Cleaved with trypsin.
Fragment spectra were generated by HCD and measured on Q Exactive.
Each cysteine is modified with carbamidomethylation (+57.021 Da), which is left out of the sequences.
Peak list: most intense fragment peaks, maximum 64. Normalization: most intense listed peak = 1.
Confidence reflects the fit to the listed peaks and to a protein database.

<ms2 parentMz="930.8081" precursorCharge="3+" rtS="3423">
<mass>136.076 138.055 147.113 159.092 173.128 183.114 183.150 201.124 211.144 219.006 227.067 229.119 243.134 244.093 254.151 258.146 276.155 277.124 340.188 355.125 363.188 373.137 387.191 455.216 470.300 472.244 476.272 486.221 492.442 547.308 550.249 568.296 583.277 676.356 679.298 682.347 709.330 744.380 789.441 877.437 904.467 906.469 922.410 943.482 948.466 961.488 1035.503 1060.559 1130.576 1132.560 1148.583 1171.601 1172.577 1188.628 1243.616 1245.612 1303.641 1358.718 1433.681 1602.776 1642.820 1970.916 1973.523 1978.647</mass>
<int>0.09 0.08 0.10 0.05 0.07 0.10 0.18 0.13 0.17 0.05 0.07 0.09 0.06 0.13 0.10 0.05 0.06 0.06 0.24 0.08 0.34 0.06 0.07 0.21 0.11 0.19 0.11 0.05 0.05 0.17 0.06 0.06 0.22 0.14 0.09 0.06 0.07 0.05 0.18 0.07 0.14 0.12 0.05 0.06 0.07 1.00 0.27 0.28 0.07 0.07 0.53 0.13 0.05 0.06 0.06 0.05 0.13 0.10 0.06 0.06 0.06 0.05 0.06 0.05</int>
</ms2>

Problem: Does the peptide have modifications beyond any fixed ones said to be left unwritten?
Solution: No.

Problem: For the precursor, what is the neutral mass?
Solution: 2789.402 Da [(m/z − 1.00728) × 3].

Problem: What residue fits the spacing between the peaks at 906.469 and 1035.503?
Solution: The match is glutamate (E): gap 129.034, residue mass 129.043.

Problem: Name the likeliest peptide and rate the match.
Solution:
  LSADYEKVELPLEDQVGDLEALSEK [very high]

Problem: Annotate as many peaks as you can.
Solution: y9 at 961.488; b10 at 1148.583; y3 at 363.188; y10 at 1060.559; b9 at 1035.503; internal ELP at 340.188; internal PLEDQ at 583.277; internal PLED at 455.216; y9-H2O²⁺ at 472.244; internal LP-CO at 183.150; y7 at 789.441; y5 at 547.308; internal LP at 211.144; y8 at 904.467; y6 at 676.356; b2 at 201.124; y12 at 1303.641; internal DQ at 244.093; y11-NH3 at 1171.601; b8 at 906.469; y4 at 476.272; internal KVEL at 470.300; y1 at 147.113; b2-H2O at 183.114; b12 at 1358.718; b3-H2O at 254.151; imm(Y) at 136.076; internal VE at 229.119; b6 at 679.298; internal EDQ-H2O at 355.125; a2 at 173.128; b4 at 387.191; b10-H2O at 1130.576; y15 at 1642.820; internal EDQ at 373.137; y11 at 1188.628; y2 at 276.155; internal EL at 243.134; b5 at 550.249; b14 at 1602.776; y9-H2O at 943.482; b11 at 1245.612; y2-H2O at 258.146; internal LEDQ at 486.221; b13²⁺ at 744.380

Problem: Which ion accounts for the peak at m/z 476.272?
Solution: The ion observed at m/z 476.272 is y4. It represents the last 4 residues (LSEK), charge 1+.

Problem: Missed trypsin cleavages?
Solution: Missed sites: 1, after K7.

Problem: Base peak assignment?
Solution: Ion: y9. m/z: 961.488. Corresponds to the last 9 residues (GDLEALSEK), charge 1+.